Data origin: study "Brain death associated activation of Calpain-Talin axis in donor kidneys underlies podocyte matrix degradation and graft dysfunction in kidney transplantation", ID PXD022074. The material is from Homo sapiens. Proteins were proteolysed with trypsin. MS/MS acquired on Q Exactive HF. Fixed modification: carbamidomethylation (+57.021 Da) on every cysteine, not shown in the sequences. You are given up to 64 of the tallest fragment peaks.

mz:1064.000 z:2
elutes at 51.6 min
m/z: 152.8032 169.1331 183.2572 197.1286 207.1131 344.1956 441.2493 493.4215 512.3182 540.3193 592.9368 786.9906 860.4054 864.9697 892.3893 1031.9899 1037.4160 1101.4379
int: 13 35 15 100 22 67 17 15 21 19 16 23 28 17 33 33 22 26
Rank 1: [+26.0157]-LGFPVYSHVDYSNEAM[+15.9949]QK
Conf.: about even, 40%
Matched peaks: 197.1286 -> b(2); 344.1956 -> b(3); 169.1331 -> a(2); 1031.9899 -> prec-64(2+); 892.3893 -> y(15)(2+); 860.4054 -> y(15)-64(2+); 1101.4379 -> y(9); 512.3182 -> a(5); 540.3193 -> b(5); 441.2493 -> b(4)